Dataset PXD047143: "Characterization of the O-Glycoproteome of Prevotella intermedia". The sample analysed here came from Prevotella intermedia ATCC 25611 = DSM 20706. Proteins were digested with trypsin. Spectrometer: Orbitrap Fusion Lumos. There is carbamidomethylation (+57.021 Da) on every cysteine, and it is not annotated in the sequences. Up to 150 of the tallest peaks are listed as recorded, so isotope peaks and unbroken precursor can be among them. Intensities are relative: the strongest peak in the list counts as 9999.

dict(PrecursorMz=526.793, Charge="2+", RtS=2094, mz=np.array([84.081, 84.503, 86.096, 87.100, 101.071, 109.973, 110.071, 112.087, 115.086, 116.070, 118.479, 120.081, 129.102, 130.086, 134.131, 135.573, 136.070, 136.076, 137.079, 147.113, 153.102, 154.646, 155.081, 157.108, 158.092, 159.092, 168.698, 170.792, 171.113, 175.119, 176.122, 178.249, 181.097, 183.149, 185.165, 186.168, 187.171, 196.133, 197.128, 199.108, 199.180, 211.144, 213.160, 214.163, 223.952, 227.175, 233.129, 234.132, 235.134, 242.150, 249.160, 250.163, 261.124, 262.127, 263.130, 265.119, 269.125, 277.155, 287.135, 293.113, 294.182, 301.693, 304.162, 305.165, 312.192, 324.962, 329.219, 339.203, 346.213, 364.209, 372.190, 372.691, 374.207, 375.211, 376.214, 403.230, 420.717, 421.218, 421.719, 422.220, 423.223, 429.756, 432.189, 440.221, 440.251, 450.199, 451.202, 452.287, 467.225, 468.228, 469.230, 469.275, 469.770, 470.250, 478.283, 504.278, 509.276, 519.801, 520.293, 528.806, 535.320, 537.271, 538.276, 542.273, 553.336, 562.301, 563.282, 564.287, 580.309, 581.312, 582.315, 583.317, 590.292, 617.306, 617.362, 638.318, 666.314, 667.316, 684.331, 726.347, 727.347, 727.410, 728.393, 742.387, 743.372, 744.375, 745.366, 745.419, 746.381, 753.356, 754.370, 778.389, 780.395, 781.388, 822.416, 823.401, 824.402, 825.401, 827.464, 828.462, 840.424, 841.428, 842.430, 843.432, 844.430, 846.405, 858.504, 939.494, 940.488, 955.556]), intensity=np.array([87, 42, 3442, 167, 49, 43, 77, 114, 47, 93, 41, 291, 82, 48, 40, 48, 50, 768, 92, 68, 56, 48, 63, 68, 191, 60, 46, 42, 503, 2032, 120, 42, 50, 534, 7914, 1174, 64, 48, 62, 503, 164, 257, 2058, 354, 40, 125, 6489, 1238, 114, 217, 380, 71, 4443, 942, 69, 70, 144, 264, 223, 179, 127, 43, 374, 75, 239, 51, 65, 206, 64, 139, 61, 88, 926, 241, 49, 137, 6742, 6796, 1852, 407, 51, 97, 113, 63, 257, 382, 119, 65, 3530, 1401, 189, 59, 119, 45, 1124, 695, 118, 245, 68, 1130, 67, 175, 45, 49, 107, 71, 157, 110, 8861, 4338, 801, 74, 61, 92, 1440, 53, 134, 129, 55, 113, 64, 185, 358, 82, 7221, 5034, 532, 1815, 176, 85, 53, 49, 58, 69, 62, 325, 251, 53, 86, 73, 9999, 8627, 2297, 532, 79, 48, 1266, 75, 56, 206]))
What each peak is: 175.12 [y(1) +R], 304.16 [y(2) +E], 467.23 [y(3) +Y], 580.31 [y(4) +I], 743.37 [y(5) +Y], 372.19 [y(5)(2+)], 840.42 [y(6) +P], 420.72 [y(6)(2+)], 939.49 [y(7) +V], 470.25 [y(7)(2+)], 213.16 [b(2) +LV], 157.11 [y(1)-H2O], 158.09 [y(1)-NH3], 287.14 [y(2)-NH3], 450.20 [y(3)-NH3], 562.30 [y(4)-H2O], 563.28 [y(4)-NH3], 726.35 [y(5)-NH3], 822.42 [y(6)-H2O], 823.40 [y(6)-NH3], 185.17 [a(2)], 197.13 [internal-VP], 233.13 [internal-PY-CO], 249.16 [internal-YI-CO], 261.12 [internal-PY], 265.12 [internal-YE-CO], 277.16 [internal-YI], 293.11 [internal-YE], 374.21 [internal-PYI], 440.22 [internal-YIY], 537.27 [internal-PYIY], 666.31 [internal-PYIYE], 86.10 [Imm-L/I], 112.09 [Imm-R-NH3], 136.08 [Imm-Y], 87.10 [Imm-L/I isotope], 137.08 [Imm-Y isotope], 176.12 [y(1) isotope], 186.17 [a(2) isotope], 187.17 [a(2) 2nd isotope], 214.16 [b(2) isotope], 234.13 [internal-PY-CO isotope], 235.13 [internal-PY-CO 2nd isotope], 250.16 [internal-YI-CO isotope], 262.13 [internal-PY isotope], 263.13 [internal-PY 2nd isotope], 305.17 [y(2) isotope], 375.21 [internal-PYI isotope], 376.21 [internal-PYI 2nd isotope], 421.22 [y(6)(2+) isotope], 421.72 [y(6)(2+) 2nd isotope], 422.22 [y(6)(2+) 3rd isotope], 451.20 [y(3)-NH3 isotope], 468.23 [y(3) isotope], 469.23 [y(3) 2nd isotope], 538.28 [internal-PYIY isotope], 564.29 [y(4)-NH3 isotope], 581.31 [y(4) isotope], 582.32 [y(4) 2nd isotope], 583.32 [y(4) 3rd isotope], 727.35 [y(5)-NH3 isotope], 744.38 [y(5) isotope], 824.40 [y(6)-NH3 isotope], 825.40 [y(6)-NH3 2nd isotope], 841.43 [y(6) isotope], 842.43 [y(6) 2nd isotope], 843.43 [y(6) 3rd isotope]
ID: LVPYIYER 99%
Intensity explained: 86%; Bonds covered: 7 of 7; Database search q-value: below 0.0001; Stretches of unproven order: none